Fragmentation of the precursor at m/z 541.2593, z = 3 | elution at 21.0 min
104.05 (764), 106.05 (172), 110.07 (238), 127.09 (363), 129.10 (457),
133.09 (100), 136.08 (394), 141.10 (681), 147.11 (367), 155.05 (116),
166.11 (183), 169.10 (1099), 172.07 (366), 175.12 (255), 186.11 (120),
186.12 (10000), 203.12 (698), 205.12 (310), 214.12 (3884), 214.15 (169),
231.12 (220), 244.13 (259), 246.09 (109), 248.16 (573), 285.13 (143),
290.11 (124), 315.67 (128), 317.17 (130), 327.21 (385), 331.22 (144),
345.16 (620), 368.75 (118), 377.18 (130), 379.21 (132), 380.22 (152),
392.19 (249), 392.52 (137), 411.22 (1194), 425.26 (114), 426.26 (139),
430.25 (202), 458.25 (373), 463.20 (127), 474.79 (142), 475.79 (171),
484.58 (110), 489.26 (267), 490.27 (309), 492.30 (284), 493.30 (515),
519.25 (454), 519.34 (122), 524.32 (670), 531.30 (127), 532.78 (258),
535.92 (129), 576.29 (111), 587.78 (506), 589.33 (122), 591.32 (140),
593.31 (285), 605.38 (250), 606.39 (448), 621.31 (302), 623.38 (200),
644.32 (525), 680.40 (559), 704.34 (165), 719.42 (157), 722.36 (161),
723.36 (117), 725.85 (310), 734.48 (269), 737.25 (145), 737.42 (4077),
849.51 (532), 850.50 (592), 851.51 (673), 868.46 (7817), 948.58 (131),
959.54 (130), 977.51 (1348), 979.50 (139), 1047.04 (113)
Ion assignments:
175.12 y1
331.22 y2
166.11 y2++
315.67 y5++
519.25 y8++
587.78 y9++
644.32 y10++
725.85 y11++
172.07 b2
155.05 b2-NH3
104.05 Imm-M
110.07 Imm-H
136.08 Imm-Y
Potential peptides:
* GNYLHFMESPDRR - 90%
Chemical formula: C70H104N22O21S | Theoretical neutral mass: 1620.7467 Da | Error: +5.8 ppm | Explained intensity: 9% | Bonds covered: 7 of 12 | Source protein: Oligopeptidase F (DEACI_1797, A0A8S0WN92) | Neutral mass: 1620.756 Da
Probably co-isolated: NVMGGVLYTK (2+, m/z 541.29): y1 147.11, b2 214.12, y2 248.16, b3 345.16, y3 411.22, y4 524.32, y5 623.38, y6 680.40, y7 737.42, y8 868.46

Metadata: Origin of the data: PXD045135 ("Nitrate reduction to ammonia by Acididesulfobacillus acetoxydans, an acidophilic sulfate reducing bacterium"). In terms of species, the sample is from Acididesulfobacillus acetoxydans. Experimental condition: strain: DSM 29876; material: cells; medium: anoxic basal medium with glycerol and yeast extract; time: mid-exponential phase; treatment: sulfate as electron acceptor (20 mM sulfate). Digestion enzyme: trypsin. Tandem mass spectra were obtained on Orbitrap Exploris 480 by means of HCD fragmentation.